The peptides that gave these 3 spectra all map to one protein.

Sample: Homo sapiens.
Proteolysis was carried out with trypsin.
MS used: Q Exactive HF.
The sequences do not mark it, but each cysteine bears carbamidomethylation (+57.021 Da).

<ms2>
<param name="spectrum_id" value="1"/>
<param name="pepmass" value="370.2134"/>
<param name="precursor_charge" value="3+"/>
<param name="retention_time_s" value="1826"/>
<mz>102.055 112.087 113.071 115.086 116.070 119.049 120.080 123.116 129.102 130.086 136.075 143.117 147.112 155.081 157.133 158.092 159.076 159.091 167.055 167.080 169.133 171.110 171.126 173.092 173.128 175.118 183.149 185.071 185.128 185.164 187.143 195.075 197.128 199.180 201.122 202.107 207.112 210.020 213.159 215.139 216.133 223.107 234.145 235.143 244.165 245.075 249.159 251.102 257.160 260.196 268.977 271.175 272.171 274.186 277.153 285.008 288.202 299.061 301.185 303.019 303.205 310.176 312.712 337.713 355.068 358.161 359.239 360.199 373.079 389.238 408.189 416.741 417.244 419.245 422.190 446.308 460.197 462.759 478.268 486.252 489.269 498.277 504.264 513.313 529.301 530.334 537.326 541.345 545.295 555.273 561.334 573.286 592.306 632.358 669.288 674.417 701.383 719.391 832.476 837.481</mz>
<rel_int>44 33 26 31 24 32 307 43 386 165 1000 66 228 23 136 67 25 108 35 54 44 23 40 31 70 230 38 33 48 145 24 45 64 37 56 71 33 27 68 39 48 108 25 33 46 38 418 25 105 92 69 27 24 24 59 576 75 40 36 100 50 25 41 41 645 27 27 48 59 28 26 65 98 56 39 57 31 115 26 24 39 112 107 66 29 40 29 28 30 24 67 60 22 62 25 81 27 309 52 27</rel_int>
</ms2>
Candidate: LYLSKN(deam)Q(deam)LK
How sure: high
Close rivals: nothing close
Ion assignments:
y1-H2O: 129.102
y1-NH3: 130.086
Y immonium: 136.075
y1: 147.112
a2: 249.159
y2: 260.196
b2: 277.153
internal-N(deam)Q(deam)L: 358.161
y6(2+): 360.199
y3: 389.238
y7(2+): 416.741
y4-H2O: 486.252
y8-H2O(2+): 489.269
y8(2+): 498.277
y4: 504.264
y5: 632.358
y6-H2O: 701.383
y6: 719.391
y7: 832.476

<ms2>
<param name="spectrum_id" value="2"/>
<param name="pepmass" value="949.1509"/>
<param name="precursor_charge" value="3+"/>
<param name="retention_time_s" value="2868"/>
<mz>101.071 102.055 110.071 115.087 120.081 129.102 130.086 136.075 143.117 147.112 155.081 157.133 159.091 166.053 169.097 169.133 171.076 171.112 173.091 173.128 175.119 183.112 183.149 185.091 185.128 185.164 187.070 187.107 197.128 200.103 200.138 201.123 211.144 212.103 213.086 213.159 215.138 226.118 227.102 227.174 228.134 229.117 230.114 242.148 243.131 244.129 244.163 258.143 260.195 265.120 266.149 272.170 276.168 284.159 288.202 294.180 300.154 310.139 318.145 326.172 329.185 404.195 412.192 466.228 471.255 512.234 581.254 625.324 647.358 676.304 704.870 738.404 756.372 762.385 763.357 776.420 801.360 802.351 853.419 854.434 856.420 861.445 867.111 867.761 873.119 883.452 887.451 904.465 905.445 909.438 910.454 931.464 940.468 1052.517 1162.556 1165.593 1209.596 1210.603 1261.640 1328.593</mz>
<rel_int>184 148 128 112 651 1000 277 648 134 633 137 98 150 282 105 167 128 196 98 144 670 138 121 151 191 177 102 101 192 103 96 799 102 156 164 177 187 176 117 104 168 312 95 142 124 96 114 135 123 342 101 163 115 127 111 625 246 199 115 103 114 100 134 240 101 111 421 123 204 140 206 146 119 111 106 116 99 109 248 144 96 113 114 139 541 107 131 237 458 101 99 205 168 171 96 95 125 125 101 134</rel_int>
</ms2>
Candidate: DLPPDTTLLDLQN(deam)N(deam)KITEIKDGDFK
How sure: fairly high
Close rivals: DLPPDTTLLDLQ(deam)NN(deam)KITEIKDGDFK (very low)
Too few site-determining ions to place the modification firmly.
Ion assignments (top candidate):
Q immonium: 101.071
E immonium: 102.055
F immonium: 120.081
y1-H2O: 129.102
y1-NH3: 130.086
y1: 147.112
a2: 201.123
b2: 229.117
y2-H2O: 276.168
y2: 294.180
internal-PPD: 310.139
b3: 326.172
y4: 466.228
internal-PPDTT: 512.234
y5: 581.254
y11(2+): 647.358
y12(2+): 704.870
y13(2+): 762.385
b8: 853.419
y16-H2O(2+): 931.464
y16(2+): 940.468
y9: 1052.517
y10: 1165.593
b22-NH3(2+): 1210.603

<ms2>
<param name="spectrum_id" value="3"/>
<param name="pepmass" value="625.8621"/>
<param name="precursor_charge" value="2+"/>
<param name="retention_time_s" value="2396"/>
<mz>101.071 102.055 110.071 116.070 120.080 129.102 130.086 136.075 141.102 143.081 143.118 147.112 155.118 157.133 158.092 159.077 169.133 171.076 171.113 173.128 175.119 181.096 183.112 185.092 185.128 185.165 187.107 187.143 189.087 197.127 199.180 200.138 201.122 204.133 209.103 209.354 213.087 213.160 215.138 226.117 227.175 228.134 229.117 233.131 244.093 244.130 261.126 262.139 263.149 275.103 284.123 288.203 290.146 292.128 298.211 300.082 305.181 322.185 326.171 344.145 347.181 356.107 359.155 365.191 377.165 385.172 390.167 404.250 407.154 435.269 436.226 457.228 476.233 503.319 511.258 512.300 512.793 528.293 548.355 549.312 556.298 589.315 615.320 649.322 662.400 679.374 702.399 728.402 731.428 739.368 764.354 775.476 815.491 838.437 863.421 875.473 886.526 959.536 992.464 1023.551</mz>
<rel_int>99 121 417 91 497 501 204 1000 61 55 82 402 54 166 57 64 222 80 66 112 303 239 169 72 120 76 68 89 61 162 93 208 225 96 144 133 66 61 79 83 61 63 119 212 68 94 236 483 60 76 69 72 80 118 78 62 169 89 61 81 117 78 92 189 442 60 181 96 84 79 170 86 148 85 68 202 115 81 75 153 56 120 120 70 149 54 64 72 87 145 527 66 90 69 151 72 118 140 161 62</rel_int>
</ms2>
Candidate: NLHALILVN(deam)N(deam)K
How sure: high
Close rivals: nothing close
Ion assignments:
H immonium: 110.071
y1-H2O: 129.102
y1-NH3: 130.086
y1: 147.112
a2: 200.138
b2: 228.134
y2-H2O: 244.130
y2: 262.139
internal-ALI: 298.211
internal-LHA: 322.185
b3-H2O: 347.181
y3-H2O: 359.155
b3: 365.191
y3: 377.165
internal-LHAL: 435.269
b4: 436.226
y4: 476.233
y9(2+): 512.300
b5: 549.312
y5: 589.315
b6: 662.400
y6: 702.399
b7: 775.476
y7: 815.491
y8: 886.526

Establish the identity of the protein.
Decorin (DCN, P07585).

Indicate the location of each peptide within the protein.
DLPPDTTLLDLQNNKITEIKDGDFK (78-102), NLHALILVNNK (106-116), LYLSKNQLK (134-142).

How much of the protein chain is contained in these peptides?
Out of 359 residues, 45; that is 13%.